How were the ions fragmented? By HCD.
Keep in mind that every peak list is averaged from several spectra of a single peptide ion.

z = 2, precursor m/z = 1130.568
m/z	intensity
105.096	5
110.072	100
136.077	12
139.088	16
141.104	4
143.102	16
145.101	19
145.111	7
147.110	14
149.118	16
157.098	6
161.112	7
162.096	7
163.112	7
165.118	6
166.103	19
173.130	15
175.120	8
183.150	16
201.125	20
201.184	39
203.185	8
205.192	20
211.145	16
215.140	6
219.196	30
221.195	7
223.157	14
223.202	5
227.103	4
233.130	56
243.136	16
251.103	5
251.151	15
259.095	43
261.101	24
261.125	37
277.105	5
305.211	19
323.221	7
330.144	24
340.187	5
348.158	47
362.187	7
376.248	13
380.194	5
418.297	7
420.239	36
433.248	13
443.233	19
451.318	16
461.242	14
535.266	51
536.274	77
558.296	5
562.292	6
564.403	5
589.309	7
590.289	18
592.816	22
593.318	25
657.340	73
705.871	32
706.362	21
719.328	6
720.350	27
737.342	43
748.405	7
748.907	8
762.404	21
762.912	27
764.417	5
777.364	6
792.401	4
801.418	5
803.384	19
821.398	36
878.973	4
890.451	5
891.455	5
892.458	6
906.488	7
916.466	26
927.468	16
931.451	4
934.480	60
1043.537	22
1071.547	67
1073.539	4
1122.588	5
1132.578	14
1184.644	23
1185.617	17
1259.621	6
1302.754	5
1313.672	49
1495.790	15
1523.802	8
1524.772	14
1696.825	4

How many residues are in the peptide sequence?
17 residues long.

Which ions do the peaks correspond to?
277.11 (y_2+), 737.34 (y_6+), 420.24 (b_1+), 535.27 (b_2+), 720.35 (b_4+), 821.40 (b_5+), 934.48 (b_6+), 1071.55 (b_7+), 1184.64 (b_8+), 592.82 (b_8++), 1313.67 (b_9+), 657.34 (b_9++), 705.87 (b_10++), 1523.80 (b_11+), 762.40 (b_11++), 892.46 (b_13++), 259.10 (y_2-H2O+), 719.33 (y_6-H2O+), 803.38 (b_5-H2O+), 916.47 (b_6-H2O+), 927.47 (b_14-NH3++), 906.49 (a_6+), 1043.54 (a_7+), 173.13 (int SL-CO), 183.15 (int PL-CO), 201.13 (int SL), 211.15 (int PL), 215.14 (int TL), 223.16 (int LH-CO), 227.10 (int EP), 233.13 (int PY-CO), 243.14 (int IE), 251.10 (int YS), 251.15 (int LH), 261.13 (int PY), 330.14 (int PYS-H2O), 340.19 (int IEP), 348.16 (int PYS), 362.19 (int HIE-H2O), 380.19 (int HIE), 461.24 (int LPYS), 558.30 (int PLPYS), 590.29 (int PYSLE), 110.07 (H immonium), 136.08 (Y immonium), 305.21 (whole tag), 593.32 (b_8++ isotope), 706.36 (b_10++ isotope), 762.91 (b_11++ isotope)

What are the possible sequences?
(+304.21)-DDANTLHIEPLPYSLEE [99%]

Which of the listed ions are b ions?
b1, b2, b4, b5, b6, b7, b8, b9, b10, b11 and b13.

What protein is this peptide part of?
tRNA-modifying protein YgfZ (ygfZ, P0ADE8), residues 310 to 326.

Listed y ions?
y2 and y6.

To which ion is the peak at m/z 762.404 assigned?
mz=762.404; ion=b_11++; description=the first 11 residues (DDANTLHIEPL), charge 2+